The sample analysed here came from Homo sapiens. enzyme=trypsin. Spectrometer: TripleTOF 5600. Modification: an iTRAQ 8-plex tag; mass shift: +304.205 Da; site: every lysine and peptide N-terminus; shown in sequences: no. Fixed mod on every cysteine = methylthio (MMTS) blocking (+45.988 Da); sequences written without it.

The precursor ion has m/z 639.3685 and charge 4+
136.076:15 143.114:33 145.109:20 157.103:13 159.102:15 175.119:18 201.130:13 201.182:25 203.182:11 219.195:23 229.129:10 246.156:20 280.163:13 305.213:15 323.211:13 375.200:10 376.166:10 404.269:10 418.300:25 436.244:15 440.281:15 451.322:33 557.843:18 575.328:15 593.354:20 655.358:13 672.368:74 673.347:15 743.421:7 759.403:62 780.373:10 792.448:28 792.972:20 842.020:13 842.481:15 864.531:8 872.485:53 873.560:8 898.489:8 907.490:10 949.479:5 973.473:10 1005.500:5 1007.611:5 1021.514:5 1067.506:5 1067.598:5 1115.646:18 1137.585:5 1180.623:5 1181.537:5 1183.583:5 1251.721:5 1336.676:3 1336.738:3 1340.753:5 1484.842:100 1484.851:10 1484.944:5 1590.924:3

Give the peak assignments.
- y1, 175.119
- y2-NH3, 229.129
- y2, 246.156
- intact tag, 305.213
- y3, 375.200
- b1, 418.300
- b8^2+, 593.354
- y6, 672.368
- y7, 759.403
- y8, 872.485
- b11, 1484.842

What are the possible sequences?
1) LLSRPQDALEGVVLSPSLEAR | near certain, 99%

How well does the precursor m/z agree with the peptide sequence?
The calculated m/z comes out at 639.3681, for an error of +0.6 ppm.

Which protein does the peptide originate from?
ATPase family AAA domain-containing protein 3A (ATAD3A, Q9NVI7), residues 307 to 327.